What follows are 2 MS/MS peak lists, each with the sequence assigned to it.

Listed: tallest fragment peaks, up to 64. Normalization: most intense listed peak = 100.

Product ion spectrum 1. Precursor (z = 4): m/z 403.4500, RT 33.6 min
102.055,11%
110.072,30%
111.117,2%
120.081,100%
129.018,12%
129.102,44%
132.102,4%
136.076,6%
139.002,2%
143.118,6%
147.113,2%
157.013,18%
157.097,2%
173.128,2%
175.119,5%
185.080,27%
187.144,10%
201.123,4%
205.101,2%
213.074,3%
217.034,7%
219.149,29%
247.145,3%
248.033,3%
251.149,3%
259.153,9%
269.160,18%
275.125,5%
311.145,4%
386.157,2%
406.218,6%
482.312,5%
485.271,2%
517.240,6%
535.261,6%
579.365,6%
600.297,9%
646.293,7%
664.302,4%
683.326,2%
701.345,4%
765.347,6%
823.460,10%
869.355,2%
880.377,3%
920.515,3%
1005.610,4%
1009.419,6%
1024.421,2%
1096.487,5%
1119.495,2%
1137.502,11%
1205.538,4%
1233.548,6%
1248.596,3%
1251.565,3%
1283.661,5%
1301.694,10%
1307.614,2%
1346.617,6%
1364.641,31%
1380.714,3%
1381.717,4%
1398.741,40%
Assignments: 102.055 (immonium E), 110.072 (immonium H), 120.081 (immonium F), 129.102 (VG-CO internal), 132.102 (y(1)), 136.076 (y(3) 3+), 157.097 (VG internal), 219.149 (a(2)), 247.145 (b(2)), 251.149 (y(2)-H2O), 269.160 (y(2)), 275.125 (HH internal), 406.218 (y(3)), 535.261 (y(4)), 646.293 (y(5)-H2O), 664.302 (y(5)), 765.347 (y(6)), 880.377 (y(7)), 1009.419 (y(8)), 1119.495 (y(9)-H2O), 1137.502 (y(9)), 1307.614 (y(11)), 1346.617 (y(12)-H2O), 1364.641 (y(12))
Putative peptide: FVGGIKEDTEEHHL - 99%
Modified residues: none
Stretches of unproven order: F1-V2, G4-I5

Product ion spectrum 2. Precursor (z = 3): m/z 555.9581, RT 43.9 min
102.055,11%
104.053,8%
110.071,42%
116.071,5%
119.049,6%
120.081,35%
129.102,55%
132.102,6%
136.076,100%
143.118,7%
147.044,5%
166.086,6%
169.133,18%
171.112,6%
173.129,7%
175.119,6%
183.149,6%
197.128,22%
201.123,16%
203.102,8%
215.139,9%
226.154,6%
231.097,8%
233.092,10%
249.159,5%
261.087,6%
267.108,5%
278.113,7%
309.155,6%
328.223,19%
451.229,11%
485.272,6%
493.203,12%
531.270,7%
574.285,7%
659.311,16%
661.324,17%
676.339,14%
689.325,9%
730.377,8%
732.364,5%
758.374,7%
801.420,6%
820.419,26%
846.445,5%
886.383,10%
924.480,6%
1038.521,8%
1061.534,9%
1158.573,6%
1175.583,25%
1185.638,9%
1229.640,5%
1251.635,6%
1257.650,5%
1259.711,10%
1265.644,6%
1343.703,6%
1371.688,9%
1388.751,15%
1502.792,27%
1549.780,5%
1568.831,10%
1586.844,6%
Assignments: 102.055 (immonium E), 110.071 (immonium H), 132.102 (y(1)), 136.076 (immonium Y), 261.087 (b(2)-NH3), 278.113 (b(2)), 328.223 (y(3)), 493.203 (PEEH internal), 659.311 (b(5)-NH3), 676.339 (b(5)), 689.325 (PEEHPV internal), 820.419 (y(7)), 846.445 (b(7)), 1259.711 (y(11)), 1388.751 (y(12)), 1502.792 (y(13))
Putative peptide: YNELRVAPEEHPVL - 95%
Modified residues: none
Stretches of unproven order: L4-R5, V6-A7, P8-H11, P12-V13

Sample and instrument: Sample from Mus musculus. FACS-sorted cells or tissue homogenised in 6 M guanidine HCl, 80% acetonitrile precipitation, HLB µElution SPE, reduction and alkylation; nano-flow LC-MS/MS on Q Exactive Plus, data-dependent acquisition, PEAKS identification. No protease was used to prepare these peptides.